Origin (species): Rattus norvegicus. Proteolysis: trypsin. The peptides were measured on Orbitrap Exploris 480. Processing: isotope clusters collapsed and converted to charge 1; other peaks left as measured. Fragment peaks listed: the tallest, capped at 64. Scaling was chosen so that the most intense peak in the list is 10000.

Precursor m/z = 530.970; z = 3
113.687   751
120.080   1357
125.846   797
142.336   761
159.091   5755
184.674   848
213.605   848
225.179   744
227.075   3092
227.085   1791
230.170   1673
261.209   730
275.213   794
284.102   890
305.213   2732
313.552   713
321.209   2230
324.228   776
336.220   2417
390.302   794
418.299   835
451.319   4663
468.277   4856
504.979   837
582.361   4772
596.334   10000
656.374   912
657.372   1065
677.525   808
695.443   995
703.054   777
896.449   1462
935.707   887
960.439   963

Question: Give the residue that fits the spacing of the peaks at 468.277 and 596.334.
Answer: The separation is 128.057, consistent with glutamine (Q) at residue mass 128.059.

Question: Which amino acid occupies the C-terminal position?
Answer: K (lysine).

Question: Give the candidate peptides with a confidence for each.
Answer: (+304.21)-YQWNIMK(+304.21)
Certainty: confident, 98%

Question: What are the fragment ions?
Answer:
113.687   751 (?)
120.080   1357 (?)
125.846   797 (?)
142.336   761 (?)
159.091   5755 (immonium W)
184.674   848 (?)
213.605   848 (?)
225.179   744 (?)
227.075   3092 (?)
227.085   1791 (?)
230.170   1673 (?)
261.209   730 (?)
275.213   794 (?)
284.102   890 (?)
305.213   2732 (cleaved tag)
313.552   713 (?)
321.209   2230 (?)
324.228   776 (?)
336.220   2417 (?)
390.302   794 (?)
418.299   835 (?)
451.319   4663 (y1)
468.277   4856 (b1)
504.979   837 (?)
582.361   4772 (y2)
596.334   10000 (b2)
656.374   912 (?)
657.372   1065 (?)
677.525   808 (?)
695.443   995 (y3)
703.054   777 (?)
896.449   1462 (b4)
935.707   887 (?)
960.439   963 (?)

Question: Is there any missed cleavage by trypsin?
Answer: No.